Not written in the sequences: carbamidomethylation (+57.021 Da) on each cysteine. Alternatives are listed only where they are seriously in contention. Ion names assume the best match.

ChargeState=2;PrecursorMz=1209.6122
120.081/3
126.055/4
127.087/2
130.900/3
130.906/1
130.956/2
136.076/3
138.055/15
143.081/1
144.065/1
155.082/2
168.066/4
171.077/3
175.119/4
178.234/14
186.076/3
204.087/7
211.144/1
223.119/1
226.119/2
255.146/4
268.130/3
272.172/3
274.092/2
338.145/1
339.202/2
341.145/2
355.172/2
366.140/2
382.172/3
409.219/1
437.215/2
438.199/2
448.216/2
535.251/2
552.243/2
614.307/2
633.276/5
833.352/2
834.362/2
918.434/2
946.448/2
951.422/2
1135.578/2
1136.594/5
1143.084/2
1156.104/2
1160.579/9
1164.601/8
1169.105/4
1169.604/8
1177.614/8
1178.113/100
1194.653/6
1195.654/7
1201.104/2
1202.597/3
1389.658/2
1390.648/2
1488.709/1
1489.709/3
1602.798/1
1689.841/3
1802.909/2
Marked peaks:
y1 +R 175.119
y2 +P 272.172
y5 +SNC 633.276
y7 +AE 833.352
y8 +I 946.448
y10 +LT 1160.579
y12 +ND 1389.658
y13 +V 1488.709
y2-NH3 255.146
b3-CH4SO 355.172
b11-CH4SO 1194.653
precursor-CH4SO++ 1177.614
precursor-NH3++ 1201.104
b11-CH4SO iso1 1195.654
Top hit: M[Oxidation]RDVVLSIVNDLTIAESNCPR
Certainty: 90%
Molecular formula: C100H172N30O35S2 | Precursor mass error: +2.3 ppm | Share of listed intensity explained: 18% | Backbone bonds with an ion: 8 of 20 | Protein match: Collagen alpha-3(VI) chain (COL6A3, P12111) | Species: Homo sapiens | Observed mass: 2417.210 Da | Order not shown by the fragments: M1-I8, N10-D11, L12-T13, A15-E16, S17-C19

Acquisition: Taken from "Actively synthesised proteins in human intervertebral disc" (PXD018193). This sample is of Homo sapiens origin. Conditions of this sample: material: nucleus pulposus; clinical group: adolescent idiopathic scoliosis (young, non-degenerated); treatment: ex vivo explant culture with heavy arginine and lysine in hypoxia (1% oxygen); time: 7 days; medium: arginine- and lysine-free alpha-MEM with 10% dialysed FBS, Arg6 and Lys4. The digestion used trypsin. Spectra from Orbitrap Fusion Lumos, fragmentation method HCD.